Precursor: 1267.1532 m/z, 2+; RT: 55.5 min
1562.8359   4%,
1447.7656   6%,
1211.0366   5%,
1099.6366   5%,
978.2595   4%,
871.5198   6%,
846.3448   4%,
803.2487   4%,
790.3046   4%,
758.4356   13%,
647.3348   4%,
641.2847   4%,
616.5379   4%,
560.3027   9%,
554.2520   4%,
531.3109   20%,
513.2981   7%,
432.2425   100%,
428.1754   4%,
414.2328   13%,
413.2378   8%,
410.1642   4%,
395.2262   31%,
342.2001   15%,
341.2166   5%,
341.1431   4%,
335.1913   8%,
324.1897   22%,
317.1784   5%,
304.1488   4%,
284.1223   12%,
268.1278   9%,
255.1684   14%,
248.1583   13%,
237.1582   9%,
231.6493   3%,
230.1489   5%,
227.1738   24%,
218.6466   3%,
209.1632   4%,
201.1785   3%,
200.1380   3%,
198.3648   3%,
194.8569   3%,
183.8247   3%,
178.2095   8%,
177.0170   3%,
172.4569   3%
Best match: [+42.0106]-VISAFSGPADVNSFDLINIVPSTK
Chance of being right: 90%
Precursor mass error: -7.6 ppm
Explained intensity: 79%
Backbone bonds with an ion: 13 of 23
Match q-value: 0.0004
Protein: Aromatic amino acid hydroxylase (Fjoh_1902, A5FIM7)
Taxon: Flavobacterium johnsoniae
Measured neutral mass: 2532.292 Da
Order taken from the database: V1-I2, G7-V11, N12-F14, D15-L16, N18-I19, T23-K24
Fragment annotation: a2 227.1738; y2-H2O 230.1489; b2-H2O 237.1582; y2 248.1583; b2 255.1684; int. PAD 284.1223; y3-H2O 317.1784; b3-H2O 324.1897; y3 335.1913; int. GPAD 341.1431; int. LIN 341.2166; b3 342.2001; b4-H2O 395.2262; b4 413.2378; y4-H2O 414.2328; y4 432.2425; y5-H2O 513.2981; y5 531.3109; b5 560.3027; b6 647.3348; y7 758.4356; y8 871.5198; y10 1099.6366; y13 1447.7656

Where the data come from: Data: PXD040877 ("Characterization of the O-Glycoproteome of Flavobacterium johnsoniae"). organism=Flavobacterium johnsoniae UW101. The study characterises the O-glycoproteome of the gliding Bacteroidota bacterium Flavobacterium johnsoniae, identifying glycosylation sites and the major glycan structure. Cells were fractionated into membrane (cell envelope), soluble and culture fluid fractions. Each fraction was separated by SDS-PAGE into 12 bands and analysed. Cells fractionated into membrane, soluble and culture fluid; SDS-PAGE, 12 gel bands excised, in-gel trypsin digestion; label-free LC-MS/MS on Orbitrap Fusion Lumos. Protein digestion was performed with trypsin. Instrument | Orbitrap Fusion Lumos.